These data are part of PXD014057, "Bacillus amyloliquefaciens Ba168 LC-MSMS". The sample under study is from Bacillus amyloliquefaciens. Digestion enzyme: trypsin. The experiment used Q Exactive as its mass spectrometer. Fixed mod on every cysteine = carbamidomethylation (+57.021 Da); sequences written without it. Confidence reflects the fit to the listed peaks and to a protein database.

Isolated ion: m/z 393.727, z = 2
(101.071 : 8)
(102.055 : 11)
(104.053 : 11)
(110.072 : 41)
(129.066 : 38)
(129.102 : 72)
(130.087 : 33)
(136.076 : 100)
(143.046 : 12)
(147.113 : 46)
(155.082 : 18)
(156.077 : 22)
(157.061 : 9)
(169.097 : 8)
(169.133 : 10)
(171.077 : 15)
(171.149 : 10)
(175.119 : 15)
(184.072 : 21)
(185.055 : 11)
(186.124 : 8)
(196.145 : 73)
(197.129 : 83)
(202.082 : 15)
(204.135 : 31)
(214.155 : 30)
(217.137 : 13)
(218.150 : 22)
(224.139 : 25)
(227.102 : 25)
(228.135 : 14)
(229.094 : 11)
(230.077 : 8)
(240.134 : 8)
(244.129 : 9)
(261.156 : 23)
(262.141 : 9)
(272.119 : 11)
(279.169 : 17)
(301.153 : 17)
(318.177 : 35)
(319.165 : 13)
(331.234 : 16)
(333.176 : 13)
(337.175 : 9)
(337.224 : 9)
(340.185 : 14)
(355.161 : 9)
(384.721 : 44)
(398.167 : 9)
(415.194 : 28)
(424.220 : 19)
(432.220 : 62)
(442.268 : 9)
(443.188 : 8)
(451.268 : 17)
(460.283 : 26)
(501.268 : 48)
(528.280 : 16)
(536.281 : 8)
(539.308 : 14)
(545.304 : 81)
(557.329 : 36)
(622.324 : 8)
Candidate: QILNNGK [0.99]
PTMs: none | Chemical formula: C33H59N11O11 | Order taken from the database: Q1-I2
Peak assignments: 101.071 a1, 129.102 y1-H2O, 130.087 y1-NH3, 147.113 y1, 186.124 y2-H2O, 204.135 y2, 214.155 a2, 224.139 b2-H2O, 301.153 y3-NH3, 318.177 y3, 337.224 b3-H2O, 384.721 parent-H2O 2+, 415.194 y4-NH3, 432.220 y4, 451.268 b4-H2O, 528.280 y5-NH3, 545.304 y5